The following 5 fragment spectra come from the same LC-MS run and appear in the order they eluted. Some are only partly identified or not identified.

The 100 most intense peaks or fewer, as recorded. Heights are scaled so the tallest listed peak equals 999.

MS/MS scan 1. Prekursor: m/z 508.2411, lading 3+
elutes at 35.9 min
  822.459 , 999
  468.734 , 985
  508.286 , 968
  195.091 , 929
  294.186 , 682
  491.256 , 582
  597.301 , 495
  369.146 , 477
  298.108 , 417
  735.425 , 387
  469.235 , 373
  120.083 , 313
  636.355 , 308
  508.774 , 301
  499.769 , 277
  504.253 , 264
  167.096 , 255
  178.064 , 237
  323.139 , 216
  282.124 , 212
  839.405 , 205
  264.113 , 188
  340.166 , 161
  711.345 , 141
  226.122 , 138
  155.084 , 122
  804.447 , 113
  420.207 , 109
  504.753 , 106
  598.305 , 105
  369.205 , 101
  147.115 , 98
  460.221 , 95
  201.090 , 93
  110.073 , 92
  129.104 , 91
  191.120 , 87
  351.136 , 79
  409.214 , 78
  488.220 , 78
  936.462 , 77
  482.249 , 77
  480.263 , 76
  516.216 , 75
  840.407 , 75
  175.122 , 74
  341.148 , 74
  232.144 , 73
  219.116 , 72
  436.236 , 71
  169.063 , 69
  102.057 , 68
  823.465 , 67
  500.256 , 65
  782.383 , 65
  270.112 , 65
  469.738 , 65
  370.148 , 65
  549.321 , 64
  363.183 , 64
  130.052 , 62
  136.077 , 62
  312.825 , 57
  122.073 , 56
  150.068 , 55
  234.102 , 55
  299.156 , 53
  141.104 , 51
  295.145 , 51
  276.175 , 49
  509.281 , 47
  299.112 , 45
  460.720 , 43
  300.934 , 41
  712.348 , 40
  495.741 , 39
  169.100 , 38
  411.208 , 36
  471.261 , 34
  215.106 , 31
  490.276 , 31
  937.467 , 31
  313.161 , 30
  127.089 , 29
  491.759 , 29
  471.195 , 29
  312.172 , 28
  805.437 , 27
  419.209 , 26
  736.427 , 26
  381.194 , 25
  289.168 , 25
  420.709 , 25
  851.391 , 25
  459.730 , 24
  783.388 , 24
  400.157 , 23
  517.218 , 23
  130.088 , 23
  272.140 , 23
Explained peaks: 175.12 y1+, 232.14 y2+, 369.21 y3+, 597.30 y5+, 299.16 y5++, 711.35 y6+, 782.38 y7+, 839.41 y8+, 420.21 y8++, 936.46 y9+, 468.73 y9++, 504.25 y10++, 169.06 b2+, 298.11 b3+, 369.15 b4+, 516.22 b5+, 460.22 y9-NH3++, 495.74 y10-NH3++, 351.14 b4-H2O+, 270.11 a3+, 341.15 a4+, 488.22 a5+, 226.12 int. APG, 340.17 int. PGAN, 102.06 imm(E), 110.07 imm(H), 120.08 imm(F), 299.11 b3+ iso1, 370.15 b4+ iso1, 420.71 y8++ iso1, 460.72 y9-NH3++ iso1, 469.24 y9++ iso1, 469.74 y9++ iso2, 504.75 y10++ iso1, 517.22 b5+ iso1, 598.31 y5+ iso1, 712.35 y6+ iso1, 783.39 y7+ iso1, 840.41 y8+ iso1, 937.47 y9+ iso1
Match: [Glu->pyro-Glu]-EGEAFAPGANPMHGR
Match probability: 75%
Competing matches: anything else (25%)

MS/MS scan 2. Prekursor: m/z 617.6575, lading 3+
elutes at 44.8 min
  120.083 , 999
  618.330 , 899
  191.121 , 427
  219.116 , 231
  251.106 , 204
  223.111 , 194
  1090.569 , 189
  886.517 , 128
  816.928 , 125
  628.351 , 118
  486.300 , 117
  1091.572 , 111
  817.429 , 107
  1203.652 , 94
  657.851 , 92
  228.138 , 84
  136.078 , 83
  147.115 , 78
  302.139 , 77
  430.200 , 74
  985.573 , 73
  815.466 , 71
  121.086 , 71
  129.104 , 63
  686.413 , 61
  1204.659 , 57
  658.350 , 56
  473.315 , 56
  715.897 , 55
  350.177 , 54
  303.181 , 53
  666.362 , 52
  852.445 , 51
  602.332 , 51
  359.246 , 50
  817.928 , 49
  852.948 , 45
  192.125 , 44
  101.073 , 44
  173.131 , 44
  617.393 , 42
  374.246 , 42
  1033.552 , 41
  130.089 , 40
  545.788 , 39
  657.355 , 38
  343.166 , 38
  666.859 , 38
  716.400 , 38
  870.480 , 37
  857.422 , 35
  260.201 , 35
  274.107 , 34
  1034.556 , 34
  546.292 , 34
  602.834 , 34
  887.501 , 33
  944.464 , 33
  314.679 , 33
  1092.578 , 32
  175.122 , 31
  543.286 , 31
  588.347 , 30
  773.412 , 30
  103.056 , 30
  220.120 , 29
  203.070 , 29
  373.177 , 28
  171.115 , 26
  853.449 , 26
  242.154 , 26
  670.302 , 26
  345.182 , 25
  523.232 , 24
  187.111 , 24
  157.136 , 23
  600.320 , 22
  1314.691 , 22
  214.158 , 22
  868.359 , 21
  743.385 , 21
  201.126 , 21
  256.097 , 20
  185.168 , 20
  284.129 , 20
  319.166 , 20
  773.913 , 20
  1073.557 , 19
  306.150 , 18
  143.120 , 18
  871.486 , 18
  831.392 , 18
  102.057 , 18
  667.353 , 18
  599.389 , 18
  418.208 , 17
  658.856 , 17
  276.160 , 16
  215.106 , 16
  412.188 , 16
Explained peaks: 147.12 y1+, 260.20 y2+, 374.25 y3+, 473.32 y4+, 588.35 y5+, 870.48 y8+, 1033.55 y9+, 1090.57 y10+, 545.79 y10++, 1203.65 y11+, 602.33 y11++, 666.36 y12++, 715.90 y13++, 773.41 y14++, 816.93 y15++, 852.45 y16++, 219.12 b2+, 306.15 b3+, 129.10 y1-H2O+, 130.09 y1-NH3+, 1314.69 y12-NH3+, 657.36 y12-H2O++, 657.85 y12-NH3++, 743.39 b7-H2O+, 191.12 a2+, 143.12 int. LG-CO, 171.12 int. LG, 187.11 int. DV-CO, 203.07 int. SD, 214.16 int. QL-CO, 215.11 int. DV, 228.14 int. VQ, 242.15 int. QL, 256.10 int. ASD-H2O, 274.11 int. ASD, 284.13 int. SDV-H2O, 302.14 int. SDV, 343.17 int. DVQ, 373.18 int. ASDV, 430.20 int. SDVQ, 101.07 imm(Q), 120.08 imm(F), 136.08 imm(Y), 121.09 imm(F) iso1, 192.13 a2+ iso1, 220.12 b2+ iso1, 546.29 y10++ iso1, 602.83 y11++ iso1, 658.35 y12-NH3++ iso1, 658.86 y12-NH3++ iso2, 666.86 y12++ iso1, 716.40 y13++ iso1, 773.91 y14++ iso1, 817.43 y15++ iso1, 817.93 y15++ iso2, 852.95 y16++ iso1, 853.45 y16++ iso2, 871.49 y8+ iso1, 1034.56 y9+ iso1, 1091.57 y10+ iso1, 1092.58 y10+ iso2, 1204.66 y11+ iso1
Match: FASDVQLGYN[Ammonia-loss]GKDVNLK
Match probability: 65%
Competing matches: anything else (35%)

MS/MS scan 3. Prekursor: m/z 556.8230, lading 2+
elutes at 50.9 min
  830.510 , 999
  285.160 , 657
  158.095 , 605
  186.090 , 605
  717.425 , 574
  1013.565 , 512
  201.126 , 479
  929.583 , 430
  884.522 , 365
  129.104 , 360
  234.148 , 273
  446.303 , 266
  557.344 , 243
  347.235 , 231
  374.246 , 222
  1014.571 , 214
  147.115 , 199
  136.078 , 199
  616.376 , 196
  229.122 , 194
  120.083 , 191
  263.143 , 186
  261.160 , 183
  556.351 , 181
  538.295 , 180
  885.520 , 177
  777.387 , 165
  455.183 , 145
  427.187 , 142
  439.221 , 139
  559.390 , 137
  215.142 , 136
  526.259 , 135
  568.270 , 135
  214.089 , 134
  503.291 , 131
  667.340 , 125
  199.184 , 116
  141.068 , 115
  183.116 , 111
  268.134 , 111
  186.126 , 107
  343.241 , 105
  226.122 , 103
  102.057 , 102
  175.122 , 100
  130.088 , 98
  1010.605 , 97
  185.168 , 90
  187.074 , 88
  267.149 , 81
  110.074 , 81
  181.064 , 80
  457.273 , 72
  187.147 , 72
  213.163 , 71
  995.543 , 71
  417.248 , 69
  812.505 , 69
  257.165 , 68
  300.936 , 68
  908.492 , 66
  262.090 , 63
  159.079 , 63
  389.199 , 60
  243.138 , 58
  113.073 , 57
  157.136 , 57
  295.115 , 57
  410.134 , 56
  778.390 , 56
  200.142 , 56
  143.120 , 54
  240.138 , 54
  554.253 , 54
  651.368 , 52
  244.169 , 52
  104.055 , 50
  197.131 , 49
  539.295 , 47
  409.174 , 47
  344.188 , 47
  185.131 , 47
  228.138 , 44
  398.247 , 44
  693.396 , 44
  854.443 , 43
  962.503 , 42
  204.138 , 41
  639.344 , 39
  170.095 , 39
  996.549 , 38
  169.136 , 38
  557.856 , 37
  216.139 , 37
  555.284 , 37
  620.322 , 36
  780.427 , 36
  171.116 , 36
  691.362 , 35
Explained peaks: 147.12 y1+, 234.15 y2+, 347.24 y3+, 446.30 y4+, 559.39 y5+, 884.52 y8+, 1013.57 y9+, 229.12 b2+, 554.25 b5+, 667.34 b6+, 129.10 y1-H2O+, 130.09 y1-NH3+, 216.14 y2-H2O+, 201.13 a2+, 526.26 a5+, 639.34 a6+, 455.18 int. ED[Dehydrated]DL, 102.06 imm(E), 885.52 y8+ iso1, 1014.57 y9+ iso1
Match: VED[Dehydrated]DLIVLSK
Match probability: 45%
Competing matches: VEDD[Dehydrated]LIVLSK (45%)
Localization is not certain.

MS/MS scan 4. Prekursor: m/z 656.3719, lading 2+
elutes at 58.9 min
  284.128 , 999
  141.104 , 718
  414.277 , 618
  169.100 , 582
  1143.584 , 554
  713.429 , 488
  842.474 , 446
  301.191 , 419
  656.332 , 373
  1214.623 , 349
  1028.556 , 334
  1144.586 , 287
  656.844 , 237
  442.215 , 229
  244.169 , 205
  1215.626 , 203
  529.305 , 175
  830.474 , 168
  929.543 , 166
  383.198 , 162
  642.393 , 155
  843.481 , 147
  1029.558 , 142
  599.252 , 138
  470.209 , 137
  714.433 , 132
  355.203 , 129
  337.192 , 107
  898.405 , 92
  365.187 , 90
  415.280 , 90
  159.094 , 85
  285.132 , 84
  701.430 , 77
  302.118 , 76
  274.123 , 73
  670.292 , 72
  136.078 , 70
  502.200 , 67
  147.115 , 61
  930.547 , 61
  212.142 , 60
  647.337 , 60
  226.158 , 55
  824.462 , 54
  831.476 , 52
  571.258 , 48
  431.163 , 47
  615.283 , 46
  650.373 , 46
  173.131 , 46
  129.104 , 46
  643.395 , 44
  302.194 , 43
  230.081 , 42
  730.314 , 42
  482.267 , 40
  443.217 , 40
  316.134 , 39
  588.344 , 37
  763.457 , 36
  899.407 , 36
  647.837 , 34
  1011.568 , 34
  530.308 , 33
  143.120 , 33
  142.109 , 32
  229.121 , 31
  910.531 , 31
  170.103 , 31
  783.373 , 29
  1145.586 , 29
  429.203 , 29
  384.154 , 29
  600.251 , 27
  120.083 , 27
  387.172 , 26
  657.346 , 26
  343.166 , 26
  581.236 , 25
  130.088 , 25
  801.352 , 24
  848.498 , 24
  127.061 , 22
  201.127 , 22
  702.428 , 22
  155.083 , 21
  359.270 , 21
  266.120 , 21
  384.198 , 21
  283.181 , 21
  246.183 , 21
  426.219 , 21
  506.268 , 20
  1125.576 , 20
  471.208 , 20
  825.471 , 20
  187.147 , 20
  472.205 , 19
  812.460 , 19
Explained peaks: 147.12 y1+, 246.18 y2+, 359.27 y3+, 588.34 y5+, 701.43 y6+, 830.47 y7+, 929.54 y8+, 284.13 b3+, 383.20 b4+, 482.27 b5+, 129.10 y1-H2O+, 130.09 y1-NH3+, 812.46 y7-H2O+, 266.12 b3-H2O+, 365.19 b4-H2O+, 155.08 a2+, 355.20 a4+, 285.13 b3+ iso1, 384.20 b4+ iso1, 702.43 y6+ iso1, 831.48 y7+ iso1, 930.55 y8+ iso1
Match: [Glu->pyro-Glu]-EATVVELNDLVK
Match probability: 70%
Competing matches: anything else (30%)

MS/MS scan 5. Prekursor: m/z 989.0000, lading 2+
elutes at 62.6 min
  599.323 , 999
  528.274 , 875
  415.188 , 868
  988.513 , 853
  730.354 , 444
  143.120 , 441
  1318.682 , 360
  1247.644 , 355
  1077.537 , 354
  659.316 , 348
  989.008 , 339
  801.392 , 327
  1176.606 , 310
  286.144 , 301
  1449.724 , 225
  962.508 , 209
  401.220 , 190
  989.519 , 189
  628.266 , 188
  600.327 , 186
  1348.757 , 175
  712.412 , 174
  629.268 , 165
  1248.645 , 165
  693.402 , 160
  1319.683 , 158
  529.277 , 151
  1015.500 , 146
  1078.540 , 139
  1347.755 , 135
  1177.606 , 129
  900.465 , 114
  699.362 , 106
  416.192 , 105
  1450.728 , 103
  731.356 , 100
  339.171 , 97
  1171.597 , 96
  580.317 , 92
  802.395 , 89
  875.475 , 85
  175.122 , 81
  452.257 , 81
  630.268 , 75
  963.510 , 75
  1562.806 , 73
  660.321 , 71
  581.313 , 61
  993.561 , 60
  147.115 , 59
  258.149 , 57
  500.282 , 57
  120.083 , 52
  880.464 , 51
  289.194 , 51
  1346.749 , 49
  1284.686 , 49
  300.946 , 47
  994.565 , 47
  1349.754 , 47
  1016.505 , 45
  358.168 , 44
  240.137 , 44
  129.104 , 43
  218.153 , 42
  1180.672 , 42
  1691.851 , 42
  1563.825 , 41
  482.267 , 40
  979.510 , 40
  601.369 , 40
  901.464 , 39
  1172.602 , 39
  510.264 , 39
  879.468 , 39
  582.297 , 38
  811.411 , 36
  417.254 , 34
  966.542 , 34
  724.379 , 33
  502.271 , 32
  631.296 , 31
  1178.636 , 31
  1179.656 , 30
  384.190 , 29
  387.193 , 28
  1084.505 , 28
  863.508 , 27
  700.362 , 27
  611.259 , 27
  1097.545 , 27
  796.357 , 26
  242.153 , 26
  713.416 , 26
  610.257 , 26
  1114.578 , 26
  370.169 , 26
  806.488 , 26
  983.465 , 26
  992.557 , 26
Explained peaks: 175.12 y1+, 401.22 y3+, 502.27 y4+, 599.32 y5+, 712.41 y6+, 875.48 y7+, 962.51 y8+, 1077.54 y9+, 1176.61 y10+, 1247.64 y11+, 1318.68 y12+, 1449.72 y13+, 1562.81 y14+, 1691.85 y15+, 286.14 b2+, 415.19 b3+, 528.27 b4+, 659.32 b5+, 730.35 b6+, 801.39 b7+, 900.47 b8+, 384.19 y3-NH3+, 581.31 y5-H2O+, 582.30 y5-NH3+, 510.26 b4-H2O+, 1084.51 b10-H2O+, 143.12 a1+, 258.15 a2+, 387.19 a3+, 500.28 a4+, 242.15 int. AAV, 358.17 int. DEL, 416.19 b3+ iso1, 529.28 b4+ iso1, 600.33 y5+ iso1, 660.32 b5+ iso1, 713.42 y6+ iso1, 731.36 b6+ iso1, 802.40 b7+ iso1, 901.46 b8+ iso1, 963.51 y8+ iso1, 1078.54 y9+ iso1, 1177.61 y10+ iso1, 1248.65 y11+ iso1, 1319.68 y12+ iso1, 1450.73 y13+ iso1
Match: [Carbamidomethyl]-IDELMAAVDSYIPTPER
Match probability: 75%
Competing matches: anything else (25%)

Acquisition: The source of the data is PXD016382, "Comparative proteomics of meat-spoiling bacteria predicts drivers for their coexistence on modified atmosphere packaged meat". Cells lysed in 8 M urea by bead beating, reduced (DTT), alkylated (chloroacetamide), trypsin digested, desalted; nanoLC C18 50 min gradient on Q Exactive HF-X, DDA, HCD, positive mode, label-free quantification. Sample conditions: material: bacterial cells; medium: meat simulation medium; time: exponential growth phase. Enzyme used for proteolysis: trypsin. MS/MS on Q Exactive HF-X, fragmentation by HCD.